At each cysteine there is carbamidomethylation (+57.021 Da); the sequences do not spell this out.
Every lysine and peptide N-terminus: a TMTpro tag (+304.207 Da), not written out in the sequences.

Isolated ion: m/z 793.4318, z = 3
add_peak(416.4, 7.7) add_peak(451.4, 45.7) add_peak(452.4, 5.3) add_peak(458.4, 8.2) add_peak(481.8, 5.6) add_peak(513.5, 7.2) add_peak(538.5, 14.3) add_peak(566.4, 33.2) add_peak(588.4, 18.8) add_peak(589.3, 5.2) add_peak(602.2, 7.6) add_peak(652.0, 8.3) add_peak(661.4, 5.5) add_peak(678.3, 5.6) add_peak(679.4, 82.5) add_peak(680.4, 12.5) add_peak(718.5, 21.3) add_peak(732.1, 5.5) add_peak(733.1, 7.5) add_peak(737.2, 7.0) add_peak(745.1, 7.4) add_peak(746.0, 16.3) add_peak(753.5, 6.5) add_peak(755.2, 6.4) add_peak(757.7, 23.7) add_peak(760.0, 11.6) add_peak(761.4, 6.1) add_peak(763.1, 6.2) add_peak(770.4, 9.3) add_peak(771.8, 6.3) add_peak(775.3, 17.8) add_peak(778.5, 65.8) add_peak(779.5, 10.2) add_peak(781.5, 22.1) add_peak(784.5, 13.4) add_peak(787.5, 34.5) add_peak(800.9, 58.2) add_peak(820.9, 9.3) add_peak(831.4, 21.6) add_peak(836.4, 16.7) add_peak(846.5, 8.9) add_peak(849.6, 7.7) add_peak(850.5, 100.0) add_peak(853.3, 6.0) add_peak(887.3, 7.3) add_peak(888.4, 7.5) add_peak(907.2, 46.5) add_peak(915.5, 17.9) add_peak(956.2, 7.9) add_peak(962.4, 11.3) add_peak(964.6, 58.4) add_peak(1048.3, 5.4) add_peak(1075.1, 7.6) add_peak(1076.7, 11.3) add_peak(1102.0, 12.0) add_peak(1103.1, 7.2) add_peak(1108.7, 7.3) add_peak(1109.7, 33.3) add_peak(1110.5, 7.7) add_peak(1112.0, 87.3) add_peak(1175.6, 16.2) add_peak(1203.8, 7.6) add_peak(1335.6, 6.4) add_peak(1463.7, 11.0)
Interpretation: GLNELMNVCQHVLDK
Assignment confidence: 0.99
Modified residues: only the fixed ones
Formula: C90[13C]14H174N24[15N]4O30S2
Calculated monoisotopic mass: 2377.2743 Da
Mass error: -0.3 ppm
Bond coverage: 10 of 14
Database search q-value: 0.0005
Protein match: DNA-directed RNA polymerases I and III subunit RPAC2 (POLR1D, P0DPB6)
Location: 99-113
Protein's organism: Homo sapiens
Neutral mass: 2377.274 Da
Identified fragments: 451.4 y1, 452.4 y1 13C, 458.4 y5^2, 566.4 y2, 588.4 b8^2, 602.2 y7^2, 652.0 y8^2, 661.4 y3-H2O, 679.4 y3, 680.4 y3 13C, 718.5 b4, 778.5 y4, 779.5 y4 13C, 787.5 parent-H2O^3, 800.9 b11^2, 831.4 b5 or y11^2, 850.5 b12^2, 907.2 b13^2, 915.5 y5, 962.4 b6, 964.6 b14^2, 1076.7 b7, 1175.6 b8, 1335.6 b9, 1463.7 b10

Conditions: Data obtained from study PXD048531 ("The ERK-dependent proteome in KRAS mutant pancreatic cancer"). Sample species: Homo sapiens. Conditions of this sample: material: cultured cells; health: pancreatic ductal adenocarcinoma (KRAS mutant); extract: total peptides (global proteome); multiplexed conditions: SCH772984 1 uM vs vehicle (DMSO), 1 h and 24 h; fraction: 15. Protease: trypsin. Instrument: Orbitrap Fusion Lumos (fragmentation by CID). The fragment scans are low resolution (about ±0.5 m/z).